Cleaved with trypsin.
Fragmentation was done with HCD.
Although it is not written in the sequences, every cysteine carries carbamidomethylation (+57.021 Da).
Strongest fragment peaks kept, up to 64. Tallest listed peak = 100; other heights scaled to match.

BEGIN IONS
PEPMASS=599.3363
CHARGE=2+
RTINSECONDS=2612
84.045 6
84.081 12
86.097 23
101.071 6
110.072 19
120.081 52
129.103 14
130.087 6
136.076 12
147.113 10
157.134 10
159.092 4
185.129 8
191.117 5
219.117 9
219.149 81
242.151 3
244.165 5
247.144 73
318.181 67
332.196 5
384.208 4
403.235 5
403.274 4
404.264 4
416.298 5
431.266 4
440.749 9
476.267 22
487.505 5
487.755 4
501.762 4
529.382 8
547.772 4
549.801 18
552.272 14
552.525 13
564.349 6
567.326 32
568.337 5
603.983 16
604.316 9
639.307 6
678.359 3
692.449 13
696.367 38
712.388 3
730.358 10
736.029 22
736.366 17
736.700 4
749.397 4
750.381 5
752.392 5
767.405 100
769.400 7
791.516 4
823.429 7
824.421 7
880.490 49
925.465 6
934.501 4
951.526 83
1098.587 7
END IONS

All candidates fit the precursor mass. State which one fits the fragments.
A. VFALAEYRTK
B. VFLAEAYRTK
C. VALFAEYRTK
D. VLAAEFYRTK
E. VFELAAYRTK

VFALAEYRTK, choice A.

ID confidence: 0.99
Assigned peaks: 84.045: imm. E-H2O | 84.081: imm. K-NH3 | 86.097: imm. L/I | 120.081: imm. F | 129.103: y1-H2O | 130.087: y1-NH3 | 136.076: imm. Y | 147.113: y1 | 157.134: internal AL-CO | 185.129: internal AL | 219.149: a2 | 247.144: b2 | 318.181: b3 | 332.196: internal FAL | 384.208: y6²⁺ | 403.235: internal FALA | 404.264: y3 | 431.266: b4 | 440.749: y7²⁺ | 476.267: y8²⁺ | 549.801: y9²⁺ | 567.326: y4 | 678.359: y5-H2O | 696.367: y5 | 749.397: y6-H2O | 750.381: y6-NH3 | 767.405: y6 | 880.490: y7 | 934.501: y8-NH3 | 951.526: y8 | 1098.587: y9